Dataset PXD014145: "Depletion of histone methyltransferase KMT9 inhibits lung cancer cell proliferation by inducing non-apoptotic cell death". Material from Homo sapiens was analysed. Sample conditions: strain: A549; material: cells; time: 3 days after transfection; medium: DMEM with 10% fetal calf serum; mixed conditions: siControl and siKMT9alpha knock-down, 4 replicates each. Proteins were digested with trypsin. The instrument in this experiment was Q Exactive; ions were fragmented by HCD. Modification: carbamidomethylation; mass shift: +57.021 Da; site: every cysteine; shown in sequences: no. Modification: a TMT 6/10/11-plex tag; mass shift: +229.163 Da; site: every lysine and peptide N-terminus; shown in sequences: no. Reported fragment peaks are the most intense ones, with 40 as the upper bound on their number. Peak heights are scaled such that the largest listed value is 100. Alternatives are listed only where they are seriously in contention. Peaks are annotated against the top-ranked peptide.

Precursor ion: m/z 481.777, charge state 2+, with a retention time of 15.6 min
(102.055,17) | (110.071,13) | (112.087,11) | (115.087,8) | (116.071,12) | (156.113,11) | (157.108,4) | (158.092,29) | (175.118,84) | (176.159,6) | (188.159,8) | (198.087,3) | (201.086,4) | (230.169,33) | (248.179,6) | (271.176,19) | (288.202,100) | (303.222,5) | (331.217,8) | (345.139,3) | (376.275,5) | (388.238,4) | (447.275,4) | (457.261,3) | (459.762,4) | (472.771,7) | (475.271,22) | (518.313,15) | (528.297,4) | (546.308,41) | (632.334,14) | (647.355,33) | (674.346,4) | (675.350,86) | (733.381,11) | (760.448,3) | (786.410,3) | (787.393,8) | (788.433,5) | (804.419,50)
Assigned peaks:
| m/z | ion |
|---|---|
| 175.118 | y1 +R |
| 288.202 | y2 +L |
| 632.334 | y6 |
| 331.217 | b1 +T |
| 388.238 | b2 +G |
| 475.271 | b3 +S |
| 546.308 | b4 +A |
| 675.350 | b5 +E |
| 788.433 | b6 +L |
| 157.108 | y1-18 |
| 158.092 | y1-17 |
| 271.176 | y2-17 |
| 457.261 | b3-18 |
| 528.297 | b4-18 |
| 303.222 | a1 |
| 447.275 | a3 |
| 518.313 | a4 |
| 647.355 | a5 |
| 472.771 | precursor-18^2 |
| 201.086 | internal-AE |
| 345.139 | internal-GSAE |
| 102.055 | Imm-E |
| 112.087 | Imm-R-17 |
| 230.169 | tag ion |
First choice: TGSAELR
Match probability: 50%
Competing matches: TGSAEIR (confidence 50%)